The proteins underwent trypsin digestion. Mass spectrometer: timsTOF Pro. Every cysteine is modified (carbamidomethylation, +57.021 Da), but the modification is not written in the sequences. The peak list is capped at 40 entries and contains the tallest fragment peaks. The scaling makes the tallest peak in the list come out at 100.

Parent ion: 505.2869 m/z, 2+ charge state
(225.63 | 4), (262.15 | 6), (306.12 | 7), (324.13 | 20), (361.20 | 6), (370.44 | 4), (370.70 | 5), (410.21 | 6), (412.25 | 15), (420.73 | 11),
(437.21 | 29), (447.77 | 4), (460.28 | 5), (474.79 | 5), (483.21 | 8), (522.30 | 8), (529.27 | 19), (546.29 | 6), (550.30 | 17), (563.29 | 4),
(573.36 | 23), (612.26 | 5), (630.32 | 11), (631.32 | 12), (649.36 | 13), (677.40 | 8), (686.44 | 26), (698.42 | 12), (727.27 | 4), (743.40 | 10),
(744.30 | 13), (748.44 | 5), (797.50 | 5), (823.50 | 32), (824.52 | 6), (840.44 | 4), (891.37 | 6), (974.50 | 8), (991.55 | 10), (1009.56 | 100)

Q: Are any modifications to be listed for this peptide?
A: The answer is no.

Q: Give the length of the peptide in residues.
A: The peptide has 9 residues.

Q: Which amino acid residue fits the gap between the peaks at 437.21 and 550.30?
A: gap=113.09; residue=leucine or isoleucine (L/I); residue mass=113.08

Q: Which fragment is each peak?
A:
- y3 +VDK, 361.20
- y4 +V, 460.28
- y5 +I, 573.36
- y6 +L, 686.44
- y7 +H, 823.50
- y7++, 412.25
- y8++ +A, 447.77
- b3 +DAH, 324.13
- b4 +L, 437.21
- b5 +I, 550.30
- b6 +V, 649.36
- b7 +V, 748.44
- b3-H2O, 306.12
- a5, 522.30
- parent, 1009.56

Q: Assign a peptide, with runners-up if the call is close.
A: DAHLIVVDK - high

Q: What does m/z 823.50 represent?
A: It is y7 at m/z 823.50: the last 7 residues (HLIVVDK), charge 1+.